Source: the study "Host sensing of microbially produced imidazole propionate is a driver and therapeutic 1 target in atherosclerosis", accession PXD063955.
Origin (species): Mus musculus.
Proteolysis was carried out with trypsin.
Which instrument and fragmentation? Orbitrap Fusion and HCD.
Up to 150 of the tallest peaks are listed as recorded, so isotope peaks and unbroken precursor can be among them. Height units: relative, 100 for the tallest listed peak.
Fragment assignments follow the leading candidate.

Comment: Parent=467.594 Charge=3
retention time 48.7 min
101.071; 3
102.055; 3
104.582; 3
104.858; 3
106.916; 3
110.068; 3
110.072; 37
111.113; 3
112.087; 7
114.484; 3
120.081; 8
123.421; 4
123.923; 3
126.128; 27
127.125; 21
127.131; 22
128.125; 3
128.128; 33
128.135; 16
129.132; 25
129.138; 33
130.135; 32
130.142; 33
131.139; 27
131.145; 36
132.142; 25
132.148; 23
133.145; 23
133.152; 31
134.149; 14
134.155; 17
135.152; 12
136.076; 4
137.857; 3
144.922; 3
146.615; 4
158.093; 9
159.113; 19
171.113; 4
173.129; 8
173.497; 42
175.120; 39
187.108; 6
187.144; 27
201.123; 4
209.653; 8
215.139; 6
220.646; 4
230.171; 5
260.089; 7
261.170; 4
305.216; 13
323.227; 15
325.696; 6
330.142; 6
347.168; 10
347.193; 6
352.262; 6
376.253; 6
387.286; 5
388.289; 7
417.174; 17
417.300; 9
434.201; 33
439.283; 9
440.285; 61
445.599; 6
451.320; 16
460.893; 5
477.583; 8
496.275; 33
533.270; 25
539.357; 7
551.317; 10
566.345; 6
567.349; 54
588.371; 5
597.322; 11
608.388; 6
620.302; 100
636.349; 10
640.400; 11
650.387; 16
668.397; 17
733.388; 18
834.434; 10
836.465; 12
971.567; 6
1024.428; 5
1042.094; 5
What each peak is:
- 620.302: y6
- 567.349: b2
- 175.120: y1
- 131.145: reporter ion
- 434.201: y4
- 130.142: reporter ion
- 128.128: reporter ion
- 129.138: reporter ion
- 130.135: reporter ion
- 133.152: reporter ion
- 131.139: reporter ion
- 126.128: reporter ion
- 187.144: int(TL-CO)
- 132.142: reporter ion
- 533.270: y5
- 129.132: reporter ion
- 132.148: reporter ion
- 133.145: reporter ion
- 127.131: reporter ion
- 127.125: reporter ion
- 159.113: int(SV-CO)
- 733.388: y7
- 668.397: b3
- 134.155: reporter ion
- 417.174: y4-NH3
- 128.135: reporter ion
- 650.387: b3-H2O
- 134.149: reporter ion
- 305.216: whole tag
- 135.152: reporter ion
- 640.400: a3
- 834.434: y8
- 347.168: y3
- 158.093: y1-NH3
- 173.129: int(LS-CO)
- 260.089: int(SGD)
- 112.087: imm(R-NH3)
- 539.357: a2
- 330.142: y3-NH3
- 215.139: int(TL)
- 187.108: int(SV)
- 136.076: imm(Y)
- 201.123: int(LS)
- 128.125: reporter ion
Shortlist:
* (+304.21)-VYTLSVSGDR, probability 99%
Mods: a TMTpro tag on the N-terminus
Formula: C55[13C]7H102N14[15N]2O20
Backbone bonds with an ion: 7 of 9
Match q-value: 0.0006
Source protein: Mitotic checkpoint protein BUB3 (Bub3, Q9WVA3)
Location: 140-149
Neutral mass: 1399.760 Da
Order not fixed by the main ion series: V1-Y2, G8-D9